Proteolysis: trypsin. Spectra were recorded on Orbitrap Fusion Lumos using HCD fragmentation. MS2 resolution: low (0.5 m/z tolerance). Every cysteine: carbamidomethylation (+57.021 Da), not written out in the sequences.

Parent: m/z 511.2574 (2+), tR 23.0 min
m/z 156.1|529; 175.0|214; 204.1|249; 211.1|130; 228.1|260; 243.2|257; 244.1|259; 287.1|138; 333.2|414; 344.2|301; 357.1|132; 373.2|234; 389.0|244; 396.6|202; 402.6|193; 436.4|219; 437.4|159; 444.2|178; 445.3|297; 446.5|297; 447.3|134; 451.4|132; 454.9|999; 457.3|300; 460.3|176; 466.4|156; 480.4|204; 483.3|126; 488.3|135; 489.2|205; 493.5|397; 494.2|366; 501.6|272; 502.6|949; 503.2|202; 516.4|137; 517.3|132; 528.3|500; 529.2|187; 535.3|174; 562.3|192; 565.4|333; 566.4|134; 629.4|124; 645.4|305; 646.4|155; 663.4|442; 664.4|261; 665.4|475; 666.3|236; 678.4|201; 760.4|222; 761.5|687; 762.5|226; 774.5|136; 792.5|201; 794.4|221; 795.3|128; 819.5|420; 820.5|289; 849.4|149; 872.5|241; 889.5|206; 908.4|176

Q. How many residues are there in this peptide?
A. The peptide has 9 residues.

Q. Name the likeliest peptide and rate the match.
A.
1. INEHAITSH	99%

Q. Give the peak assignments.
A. 156.1 is y1, 211.1 is b2-NH3, 228.1 is b2, 243.2 is y2, 333.2 is y6^2+, 344.2 is y3, 357.1 is b3, 454.9 is y8^2+, 457.3 is y4, 494.2 is b4, 502.6 is precursor-H2O^2+, 528.3 is y5, 529.2 is y5 M+1, 565.4 is b5, 566.4 is b5 M+1, 665.4 is y6, 666.3 is y6 M+1, 678.4 is b6, 761.5 is b7-H2O, 762.5 is b7-H2O M+1, 794.4 is y7, 795.3 is y7 M+1, 849.4 is b8-NH3, 908.4 is y8

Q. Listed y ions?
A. y1, y2, y3, y4, y5, y6, y7 and y8.